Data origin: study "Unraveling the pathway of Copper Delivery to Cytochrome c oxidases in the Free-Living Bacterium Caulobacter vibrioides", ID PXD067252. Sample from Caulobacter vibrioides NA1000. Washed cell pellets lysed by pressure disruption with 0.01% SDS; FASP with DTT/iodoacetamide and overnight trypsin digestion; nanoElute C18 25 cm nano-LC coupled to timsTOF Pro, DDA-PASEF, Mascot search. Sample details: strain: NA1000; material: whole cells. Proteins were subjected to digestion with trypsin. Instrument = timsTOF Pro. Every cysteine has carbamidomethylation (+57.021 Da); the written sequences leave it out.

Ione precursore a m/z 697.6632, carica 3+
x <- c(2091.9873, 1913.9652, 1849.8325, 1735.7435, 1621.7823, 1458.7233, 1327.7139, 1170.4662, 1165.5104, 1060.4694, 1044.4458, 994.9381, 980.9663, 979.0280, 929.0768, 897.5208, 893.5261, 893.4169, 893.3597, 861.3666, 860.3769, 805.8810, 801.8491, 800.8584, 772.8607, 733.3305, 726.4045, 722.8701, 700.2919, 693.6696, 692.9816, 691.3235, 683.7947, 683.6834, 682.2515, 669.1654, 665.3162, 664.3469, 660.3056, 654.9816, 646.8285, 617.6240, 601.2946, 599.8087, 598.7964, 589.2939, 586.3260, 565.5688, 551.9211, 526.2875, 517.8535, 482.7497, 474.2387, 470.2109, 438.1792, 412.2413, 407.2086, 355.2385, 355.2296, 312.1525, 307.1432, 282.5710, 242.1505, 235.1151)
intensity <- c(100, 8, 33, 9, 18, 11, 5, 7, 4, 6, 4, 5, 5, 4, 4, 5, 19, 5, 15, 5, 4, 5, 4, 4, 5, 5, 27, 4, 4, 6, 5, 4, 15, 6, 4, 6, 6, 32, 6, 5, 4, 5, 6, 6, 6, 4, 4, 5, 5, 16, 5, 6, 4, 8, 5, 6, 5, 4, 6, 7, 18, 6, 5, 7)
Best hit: LQLHPHPVEFEMYYKC
Confidence in the match: 99%
Other candidates: none close
Mods: only the fixed ones
Formula: C97H139N23O25S2
Theoretical neutral mass: 2089.9754 Da
Cleavages seen: 9 of 15
Species: Caulobacter vibrioides
Measured neutral mass: 2089.968 Da
Ion assignments: 307.1432 is y2+, 470.2109 is y3+, 893.3597 is y6+, 1849.8325 is y14+, 242.1505 is b2+, 355.2296 is b3+, 726.4045 is b6+, 526.2875 is b9++, 664.3469 is b11++, 1458.7233 is b12+, 1621.7823 is b13+, 438.1792 is y6-H2O++, 860.3769 is y13-NH3++